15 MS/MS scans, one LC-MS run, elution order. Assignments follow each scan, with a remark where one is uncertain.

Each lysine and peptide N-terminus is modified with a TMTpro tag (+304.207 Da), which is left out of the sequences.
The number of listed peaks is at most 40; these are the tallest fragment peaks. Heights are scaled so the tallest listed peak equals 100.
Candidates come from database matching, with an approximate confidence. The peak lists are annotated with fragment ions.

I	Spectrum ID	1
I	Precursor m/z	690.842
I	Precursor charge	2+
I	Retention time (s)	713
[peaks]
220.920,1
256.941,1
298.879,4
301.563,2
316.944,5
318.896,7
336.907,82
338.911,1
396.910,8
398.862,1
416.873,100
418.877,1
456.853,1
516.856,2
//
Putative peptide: no reliable match

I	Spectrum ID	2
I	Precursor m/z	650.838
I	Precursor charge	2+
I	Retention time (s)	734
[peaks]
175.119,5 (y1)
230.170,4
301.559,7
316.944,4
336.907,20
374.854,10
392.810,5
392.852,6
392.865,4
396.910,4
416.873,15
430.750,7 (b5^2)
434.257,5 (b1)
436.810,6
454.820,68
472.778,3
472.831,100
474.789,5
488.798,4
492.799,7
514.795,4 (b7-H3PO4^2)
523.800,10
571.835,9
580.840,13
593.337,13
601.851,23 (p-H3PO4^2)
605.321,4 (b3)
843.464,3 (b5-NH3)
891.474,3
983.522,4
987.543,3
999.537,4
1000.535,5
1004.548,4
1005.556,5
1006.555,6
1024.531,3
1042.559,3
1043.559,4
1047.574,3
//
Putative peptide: EGNVRVS(ph)R
Confidence: 70%
Lower-ranked matches: another sequence or form, probability 30%

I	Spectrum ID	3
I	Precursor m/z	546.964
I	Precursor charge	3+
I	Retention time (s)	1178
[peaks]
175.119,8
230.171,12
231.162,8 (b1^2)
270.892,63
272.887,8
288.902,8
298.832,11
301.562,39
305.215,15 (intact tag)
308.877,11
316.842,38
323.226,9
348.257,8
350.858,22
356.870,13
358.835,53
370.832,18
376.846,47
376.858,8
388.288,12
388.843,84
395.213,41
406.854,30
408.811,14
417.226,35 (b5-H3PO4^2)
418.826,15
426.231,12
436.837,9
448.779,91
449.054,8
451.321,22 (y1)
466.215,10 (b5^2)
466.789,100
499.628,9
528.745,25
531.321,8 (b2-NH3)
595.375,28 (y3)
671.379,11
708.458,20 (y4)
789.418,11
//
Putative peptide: RSTS(ph)DIGSK
Confidence: 65%
Lower-ranked matches: RST(ph)SDIGSK, probability 20%; another sequence or form, probability 15%

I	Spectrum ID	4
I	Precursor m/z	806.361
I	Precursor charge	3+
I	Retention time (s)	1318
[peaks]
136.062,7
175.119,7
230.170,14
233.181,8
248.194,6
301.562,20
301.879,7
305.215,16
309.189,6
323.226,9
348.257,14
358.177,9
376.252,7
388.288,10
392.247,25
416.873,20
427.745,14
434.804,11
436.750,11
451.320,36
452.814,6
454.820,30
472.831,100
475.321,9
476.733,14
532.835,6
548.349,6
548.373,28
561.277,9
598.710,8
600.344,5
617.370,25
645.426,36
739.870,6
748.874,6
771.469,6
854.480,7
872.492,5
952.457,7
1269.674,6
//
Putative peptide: not identified

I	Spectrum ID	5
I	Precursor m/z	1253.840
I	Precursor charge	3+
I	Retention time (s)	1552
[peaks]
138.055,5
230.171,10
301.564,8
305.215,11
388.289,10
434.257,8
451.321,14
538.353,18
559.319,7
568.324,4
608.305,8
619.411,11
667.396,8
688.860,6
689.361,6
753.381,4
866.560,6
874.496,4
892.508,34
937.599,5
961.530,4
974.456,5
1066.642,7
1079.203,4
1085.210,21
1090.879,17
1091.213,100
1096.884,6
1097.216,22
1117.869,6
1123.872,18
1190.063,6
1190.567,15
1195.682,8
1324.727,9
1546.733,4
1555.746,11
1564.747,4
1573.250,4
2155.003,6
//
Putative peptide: not identified

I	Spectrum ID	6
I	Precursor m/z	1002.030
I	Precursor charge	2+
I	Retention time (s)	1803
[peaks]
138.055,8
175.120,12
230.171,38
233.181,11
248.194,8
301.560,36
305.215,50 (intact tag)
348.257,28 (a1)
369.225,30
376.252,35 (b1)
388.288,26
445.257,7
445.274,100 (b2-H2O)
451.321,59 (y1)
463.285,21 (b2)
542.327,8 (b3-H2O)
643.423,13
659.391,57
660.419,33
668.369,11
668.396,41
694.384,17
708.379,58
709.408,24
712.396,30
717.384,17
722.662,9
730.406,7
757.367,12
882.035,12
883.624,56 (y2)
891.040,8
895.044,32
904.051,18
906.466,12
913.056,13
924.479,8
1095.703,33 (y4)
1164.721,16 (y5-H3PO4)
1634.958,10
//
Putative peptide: ASPT(ph)S(ph)PDKK
Confidence: 65%
Lower-ranked matches: AS(ph)PTS(ph)PDKK, probability 15%; another sequence or form, probability 20%

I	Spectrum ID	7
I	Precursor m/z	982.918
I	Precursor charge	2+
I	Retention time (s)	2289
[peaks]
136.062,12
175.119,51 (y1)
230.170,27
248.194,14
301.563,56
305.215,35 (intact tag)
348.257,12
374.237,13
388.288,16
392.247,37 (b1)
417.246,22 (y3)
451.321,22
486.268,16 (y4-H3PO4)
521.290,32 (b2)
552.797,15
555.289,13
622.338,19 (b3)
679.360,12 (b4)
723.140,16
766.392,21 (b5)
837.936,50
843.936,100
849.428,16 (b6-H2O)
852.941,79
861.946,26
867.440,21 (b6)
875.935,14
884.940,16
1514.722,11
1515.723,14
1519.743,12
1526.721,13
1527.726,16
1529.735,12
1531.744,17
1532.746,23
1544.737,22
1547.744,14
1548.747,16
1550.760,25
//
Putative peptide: SETGSTIS(ph)M(ox)SS(ph)LER
Confidence: 60%
Lower-ranked matches: SETGSTISM(ox)S(ph)S(ph)LER, probability 35%

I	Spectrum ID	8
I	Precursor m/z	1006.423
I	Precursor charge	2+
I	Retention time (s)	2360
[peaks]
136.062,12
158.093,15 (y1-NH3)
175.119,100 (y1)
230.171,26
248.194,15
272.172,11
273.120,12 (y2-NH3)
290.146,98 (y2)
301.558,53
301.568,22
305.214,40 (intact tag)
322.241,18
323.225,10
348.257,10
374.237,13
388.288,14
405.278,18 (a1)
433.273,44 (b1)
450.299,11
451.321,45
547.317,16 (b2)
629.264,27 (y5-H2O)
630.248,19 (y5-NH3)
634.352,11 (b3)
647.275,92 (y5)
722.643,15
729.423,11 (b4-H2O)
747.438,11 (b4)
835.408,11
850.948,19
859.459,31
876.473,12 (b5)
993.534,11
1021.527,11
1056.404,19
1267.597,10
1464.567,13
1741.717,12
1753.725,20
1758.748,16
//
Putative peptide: QNSLEY(ph)MDQNDDR
Confidence: 55%
Lower-ranked matches: QNS(ph)LEYMDQNDDR, probability 45%

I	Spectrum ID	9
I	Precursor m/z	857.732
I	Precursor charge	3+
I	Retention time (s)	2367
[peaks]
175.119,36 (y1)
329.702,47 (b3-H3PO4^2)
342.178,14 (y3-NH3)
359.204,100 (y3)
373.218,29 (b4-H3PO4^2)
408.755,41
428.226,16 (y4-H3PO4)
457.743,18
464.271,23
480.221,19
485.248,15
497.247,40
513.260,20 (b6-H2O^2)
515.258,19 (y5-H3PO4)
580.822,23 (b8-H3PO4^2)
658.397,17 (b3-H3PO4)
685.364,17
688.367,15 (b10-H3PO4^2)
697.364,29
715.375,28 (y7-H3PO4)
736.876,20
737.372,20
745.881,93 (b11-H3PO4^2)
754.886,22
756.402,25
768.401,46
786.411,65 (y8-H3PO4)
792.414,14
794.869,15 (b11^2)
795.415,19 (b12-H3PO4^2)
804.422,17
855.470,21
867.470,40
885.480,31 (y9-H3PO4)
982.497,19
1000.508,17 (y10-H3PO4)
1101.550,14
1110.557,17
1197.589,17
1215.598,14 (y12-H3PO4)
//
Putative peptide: RQS(ph)SVTSQSQDVASLSS(ph)PSR
Confidence: 90%

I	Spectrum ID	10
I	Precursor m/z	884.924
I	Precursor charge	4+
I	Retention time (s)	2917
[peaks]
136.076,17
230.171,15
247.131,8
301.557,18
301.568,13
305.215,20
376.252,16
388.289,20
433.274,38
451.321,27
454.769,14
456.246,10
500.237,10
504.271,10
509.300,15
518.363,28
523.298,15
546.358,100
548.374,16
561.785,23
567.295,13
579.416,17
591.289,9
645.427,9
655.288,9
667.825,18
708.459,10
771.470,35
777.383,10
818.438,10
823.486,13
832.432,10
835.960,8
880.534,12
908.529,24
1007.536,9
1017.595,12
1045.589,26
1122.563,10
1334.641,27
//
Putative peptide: unknown

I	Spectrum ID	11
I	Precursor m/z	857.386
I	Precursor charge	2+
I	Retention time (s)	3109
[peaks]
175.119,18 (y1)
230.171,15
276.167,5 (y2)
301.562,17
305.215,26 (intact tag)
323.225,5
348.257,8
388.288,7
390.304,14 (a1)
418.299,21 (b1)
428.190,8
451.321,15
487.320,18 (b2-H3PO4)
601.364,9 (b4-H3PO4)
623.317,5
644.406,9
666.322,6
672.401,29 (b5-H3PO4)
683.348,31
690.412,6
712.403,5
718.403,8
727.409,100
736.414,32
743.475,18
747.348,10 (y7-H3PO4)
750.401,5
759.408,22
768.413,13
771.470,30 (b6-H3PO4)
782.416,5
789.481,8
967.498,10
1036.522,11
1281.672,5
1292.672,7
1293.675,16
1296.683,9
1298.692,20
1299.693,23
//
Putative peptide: LS(ph)GGAVPS(ph)ASM(ox)TR
Confidence: 55%
Lower-ranked matches: LS(ph)GGAVPSAS(ph)M(ox)TR, probability 40%

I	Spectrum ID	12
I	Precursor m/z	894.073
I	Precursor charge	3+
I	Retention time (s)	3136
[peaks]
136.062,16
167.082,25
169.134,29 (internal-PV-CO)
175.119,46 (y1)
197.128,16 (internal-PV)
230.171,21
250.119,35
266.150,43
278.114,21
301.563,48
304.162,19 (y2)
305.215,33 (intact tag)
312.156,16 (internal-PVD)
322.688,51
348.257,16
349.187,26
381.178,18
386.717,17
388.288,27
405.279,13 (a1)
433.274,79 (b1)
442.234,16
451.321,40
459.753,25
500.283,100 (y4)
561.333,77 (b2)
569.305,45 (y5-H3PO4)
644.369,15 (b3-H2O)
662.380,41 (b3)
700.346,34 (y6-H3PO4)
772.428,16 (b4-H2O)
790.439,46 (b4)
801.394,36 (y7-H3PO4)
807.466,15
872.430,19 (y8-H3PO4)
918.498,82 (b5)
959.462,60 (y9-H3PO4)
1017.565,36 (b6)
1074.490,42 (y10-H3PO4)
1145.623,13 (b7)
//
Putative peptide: QQTQQVQS(ph)PVDSATMS(ph)PVER
Confidence: 99%

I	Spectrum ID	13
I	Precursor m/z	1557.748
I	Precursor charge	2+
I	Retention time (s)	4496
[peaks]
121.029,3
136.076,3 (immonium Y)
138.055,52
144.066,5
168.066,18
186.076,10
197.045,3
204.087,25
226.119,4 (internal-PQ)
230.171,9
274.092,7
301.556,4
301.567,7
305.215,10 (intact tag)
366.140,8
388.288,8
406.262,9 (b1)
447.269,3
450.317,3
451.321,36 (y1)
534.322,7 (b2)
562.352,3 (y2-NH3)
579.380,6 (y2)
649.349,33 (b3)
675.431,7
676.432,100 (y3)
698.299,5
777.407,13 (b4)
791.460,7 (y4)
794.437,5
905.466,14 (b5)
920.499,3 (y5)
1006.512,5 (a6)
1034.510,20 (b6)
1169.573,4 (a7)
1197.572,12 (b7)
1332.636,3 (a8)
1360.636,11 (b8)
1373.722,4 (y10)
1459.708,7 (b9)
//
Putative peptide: TQDQQEYYVTT(ph)PGAEVEDPQK
Confidence: 75%
Lower-ranked matches: TQDQQEYYVT(ph)TPGAEVEDPQK, probability 20%

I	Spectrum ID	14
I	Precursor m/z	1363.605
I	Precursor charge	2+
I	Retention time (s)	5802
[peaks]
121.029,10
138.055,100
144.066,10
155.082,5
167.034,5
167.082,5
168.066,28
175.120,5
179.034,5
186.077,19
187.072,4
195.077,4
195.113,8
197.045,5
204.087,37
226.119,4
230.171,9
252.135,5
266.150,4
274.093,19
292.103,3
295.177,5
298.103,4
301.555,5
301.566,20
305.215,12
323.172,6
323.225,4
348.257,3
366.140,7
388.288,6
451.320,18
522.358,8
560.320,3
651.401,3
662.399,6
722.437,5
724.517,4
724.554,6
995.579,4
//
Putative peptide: no reliable match

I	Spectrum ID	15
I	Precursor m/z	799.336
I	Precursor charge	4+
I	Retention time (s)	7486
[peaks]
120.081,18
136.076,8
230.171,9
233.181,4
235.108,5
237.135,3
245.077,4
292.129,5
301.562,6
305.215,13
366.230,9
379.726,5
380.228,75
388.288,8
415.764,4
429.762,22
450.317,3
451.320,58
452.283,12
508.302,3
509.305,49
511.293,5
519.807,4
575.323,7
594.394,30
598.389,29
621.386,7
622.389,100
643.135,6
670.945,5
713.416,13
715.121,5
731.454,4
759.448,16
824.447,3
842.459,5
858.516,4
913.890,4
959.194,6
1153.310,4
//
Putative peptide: none found

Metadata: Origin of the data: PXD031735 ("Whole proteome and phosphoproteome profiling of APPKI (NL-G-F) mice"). Organism of origin: Mus musculus. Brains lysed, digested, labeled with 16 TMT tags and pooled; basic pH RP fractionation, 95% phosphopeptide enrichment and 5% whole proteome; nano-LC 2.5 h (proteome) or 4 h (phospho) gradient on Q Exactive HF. Digestion of the proteins employed trypsin. Which instrument and fragmentation? Q Exactive HF and HCD.